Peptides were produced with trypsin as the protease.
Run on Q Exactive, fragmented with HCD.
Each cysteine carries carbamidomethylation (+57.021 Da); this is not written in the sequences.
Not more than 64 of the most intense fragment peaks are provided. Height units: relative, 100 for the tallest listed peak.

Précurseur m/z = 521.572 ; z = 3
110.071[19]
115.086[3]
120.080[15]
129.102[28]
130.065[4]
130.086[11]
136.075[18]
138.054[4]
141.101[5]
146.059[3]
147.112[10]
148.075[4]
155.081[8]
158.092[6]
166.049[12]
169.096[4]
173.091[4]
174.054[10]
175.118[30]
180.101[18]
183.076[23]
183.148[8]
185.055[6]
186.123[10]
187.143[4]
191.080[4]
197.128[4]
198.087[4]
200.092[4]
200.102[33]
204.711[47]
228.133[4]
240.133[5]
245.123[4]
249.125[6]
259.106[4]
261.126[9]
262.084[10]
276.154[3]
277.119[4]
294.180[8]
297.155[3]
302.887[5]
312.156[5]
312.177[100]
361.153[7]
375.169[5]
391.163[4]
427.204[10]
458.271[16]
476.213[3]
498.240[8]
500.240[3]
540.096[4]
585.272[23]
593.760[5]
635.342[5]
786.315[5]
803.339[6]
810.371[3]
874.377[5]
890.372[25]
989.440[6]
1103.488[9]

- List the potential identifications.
  1) AQIM(ox)NVSW(diox)SADHR (confidence 0.90)

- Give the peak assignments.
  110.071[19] imm(H)
115.086[3] n/a
120.080[15] n/a
129.102[28] n/a
130.065[4] n/a
130.086[11] n/a
136.075[18] n/a
138.054[4] n/a
141.101[5] n/a
146.059[3] n/a
147.112[10] n/a
148.075[4] n/a
155.081[8] n/a
158.092[6] y1-NH3
166.049[12] n/a
169.096[4] n/a
173.091[4] n/a
174.054[10] n/a
175.118[30] y1
180.101[18] n/a
183.076[23] b2-NH3
183.148[8] n/a
185.055[6] n/a
186.123[10] n/a
187.143[4] n/a
191.080[4] n/a
197.128[4] n/a
198.087[4] n/a
200.092[4] n/a
200.102[33] b2
204.711[47] n/a
228.133[4] n/a
240.133[5] n/a
245.123[4] n/a
249.125[6] n/a
259.106[4] n/a
261.126[9] internal-IM(ox)
262.084[10] internal-M(ox)N
276.154[3] n/a
277.119[4] n/a
294.180[8] n/a
297.155[3] n/a
302.887[5] n/a
312.156[5] n/a
312.177[100] y2
361.153[7] internal-M(ox)NV
375.169[5] internal-IM(ox)N
391.163[4] n/a
427.204[10] y3
458.271[16] n/a
476.213[3] n/a
498.240[8] y4
500.240[3] prec-CH4SO(3+)
540.096[4] n/a
585.272[23] y5
593.760[5] n/a
635.342[5] n/a
786.315[5] y6-NH3
803.339[6] y6
810.371[3] n/a
874.377[5] n/a
890.372[25] y7
989.440[6] y8
1103.488[9] y9

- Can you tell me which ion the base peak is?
  m/z 312.177 = y2; the last 2 residues (HR), charge 1+.

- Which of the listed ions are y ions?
  y1, y2, y3, y4, y5, y6, y7, y8 and y9.

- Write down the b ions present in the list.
  b2.